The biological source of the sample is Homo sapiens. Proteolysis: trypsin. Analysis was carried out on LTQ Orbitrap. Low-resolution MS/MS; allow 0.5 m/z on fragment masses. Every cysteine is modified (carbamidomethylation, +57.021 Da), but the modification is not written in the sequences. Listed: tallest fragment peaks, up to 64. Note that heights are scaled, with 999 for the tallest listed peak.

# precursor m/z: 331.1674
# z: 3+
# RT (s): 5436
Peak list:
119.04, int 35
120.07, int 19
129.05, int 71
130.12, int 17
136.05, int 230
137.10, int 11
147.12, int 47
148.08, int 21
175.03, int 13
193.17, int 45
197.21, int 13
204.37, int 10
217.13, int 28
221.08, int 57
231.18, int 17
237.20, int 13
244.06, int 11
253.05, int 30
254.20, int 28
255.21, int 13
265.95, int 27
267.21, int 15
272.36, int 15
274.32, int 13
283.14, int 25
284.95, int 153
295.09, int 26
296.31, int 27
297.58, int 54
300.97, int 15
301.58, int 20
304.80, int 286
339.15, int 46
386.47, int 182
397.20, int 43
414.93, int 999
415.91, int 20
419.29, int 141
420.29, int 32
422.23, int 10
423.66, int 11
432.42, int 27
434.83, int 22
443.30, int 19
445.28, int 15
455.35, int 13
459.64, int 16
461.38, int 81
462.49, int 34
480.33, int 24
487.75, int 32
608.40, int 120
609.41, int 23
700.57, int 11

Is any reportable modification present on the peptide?
Nope.

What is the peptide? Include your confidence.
{"YGYFGKEK": "strong, 90%"}

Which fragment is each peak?
136.05 -> imm(Y), 147.12 -> y1, 193.17 -> a2, 221.08 -> b2, 304.80 -> y5++, 386.47 -> y6++, 414.93 -> y7++, 461.38 -> y4, 462.49 -> y4 iso1, 608.40 -> y5, 609.41 -> y5 iso1

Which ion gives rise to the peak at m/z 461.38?
The peak at m/z 461.38 belongs to y4, i.e. the last 4 residues (GKEK), charge 1+.

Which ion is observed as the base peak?
m/z 414.93 is y7++: the last 7 residues (GYFGKEK), charge 2+.

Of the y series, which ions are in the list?
y1, y4, y5, y6 and y7.